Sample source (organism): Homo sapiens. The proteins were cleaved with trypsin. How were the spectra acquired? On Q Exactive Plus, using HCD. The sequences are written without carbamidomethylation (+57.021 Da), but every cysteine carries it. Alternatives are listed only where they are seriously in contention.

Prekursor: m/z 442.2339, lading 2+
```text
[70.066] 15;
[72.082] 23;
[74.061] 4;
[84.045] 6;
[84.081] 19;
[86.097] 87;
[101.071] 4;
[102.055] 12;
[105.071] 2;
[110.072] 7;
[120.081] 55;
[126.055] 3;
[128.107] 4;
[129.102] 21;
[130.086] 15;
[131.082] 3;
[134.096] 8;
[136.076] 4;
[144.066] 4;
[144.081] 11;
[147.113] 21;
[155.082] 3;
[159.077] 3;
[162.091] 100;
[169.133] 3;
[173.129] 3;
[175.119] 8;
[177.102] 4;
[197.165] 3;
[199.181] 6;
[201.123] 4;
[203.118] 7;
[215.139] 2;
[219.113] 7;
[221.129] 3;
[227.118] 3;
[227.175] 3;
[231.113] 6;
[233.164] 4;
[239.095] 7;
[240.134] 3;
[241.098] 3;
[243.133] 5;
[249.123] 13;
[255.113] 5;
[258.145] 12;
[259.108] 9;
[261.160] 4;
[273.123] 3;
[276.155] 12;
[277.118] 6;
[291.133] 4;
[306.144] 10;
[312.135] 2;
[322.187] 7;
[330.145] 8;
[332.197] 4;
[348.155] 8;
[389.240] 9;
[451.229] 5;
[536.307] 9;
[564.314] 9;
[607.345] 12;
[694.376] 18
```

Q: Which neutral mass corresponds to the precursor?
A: From (m/z − 1.00728) × 2 we get 882.453 Da.

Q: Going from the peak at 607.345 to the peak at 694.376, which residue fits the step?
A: Between the peaks lies a gap of 87.031, matching serine (S), for which the residue mass is 87.032.

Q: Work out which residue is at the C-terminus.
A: That is lysine (K).

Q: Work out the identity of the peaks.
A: E-18 immonium 84.045, K-17 immonium 84.081, L/I immonium 86.097, E immonium 102.055, F immonium 120.081, y1-18 129.102, y1-17 130.086, internal-SA-28 131.082, y1 147.113, internal-SA 159.077, a1 162.091, internal-LE-28 215.139, internal-AF 219.113, internal-FL-28 233.164, internal-LE 243.133, a2 249.123, y2-18 258.145, b2-18 259.108, internal-FL 261.160, y2 276.155, b2 277.118, internal-SAF 306.144, b3-18 330.145, internal-AFL 332.197, b3 348.155, y3 389.240, y4 536.307, y5 607.345, y6 694.376

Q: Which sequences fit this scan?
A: (+42.01)-FSAFLEK
Assignment confidence: highly likely
Not ruled out: -

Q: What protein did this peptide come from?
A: Glycogen phosphorylase, brain form (PYGB, P11216), residues 546 to 552.